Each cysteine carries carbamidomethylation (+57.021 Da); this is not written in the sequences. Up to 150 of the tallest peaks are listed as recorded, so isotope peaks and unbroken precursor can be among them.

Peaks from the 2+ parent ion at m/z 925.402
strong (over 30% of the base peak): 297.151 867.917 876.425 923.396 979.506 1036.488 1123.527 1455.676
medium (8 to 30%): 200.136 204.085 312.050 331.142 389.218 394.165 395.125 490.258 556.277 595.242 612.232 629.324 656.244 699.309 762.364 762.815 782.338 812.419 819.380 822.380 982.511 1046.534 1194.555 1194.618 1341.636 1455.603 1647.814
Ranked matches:
1. NLS[+79.9663]NFASLGSECTVDR 99%
Chemical formula: C72H117N22O31PS | Monoisotopic mass: 1848.7713 Da | Explained intensity: 60% | Bond coverage: 8 of 15 | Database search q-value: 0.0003 | Protein match: Glyoxalase ElbB (elbB, P0ABU5) | Position in protein: 100-115 | Protein's organism: Escherichia coli | Precursor neutral mass: 1848.789 Da | Residues whose order the peaks leave open: N1-S3, G9-C12, V14-R16
Ions assigned:
1036.488 y9
923.396 y8
1123.527 y10
876.425 p-H3PO4++
297.151 b3-H3PO4
1455.676 y13
200.136 a2
1341.636 y12
1194.555 y11
389.218 y3
395.125 b3
490.258 y4
656.244 b5
819.380 y15-H3PO4++

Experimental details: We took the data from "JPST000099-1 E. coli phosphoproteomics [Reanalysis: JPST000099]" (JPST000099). Taxonomy: Escherichia coli. Conditions of this sample: extract: phosphopeptide enrichment. Peptides were produced with trypsin as the protease. Mass spectrometer: TripleTOF 5600.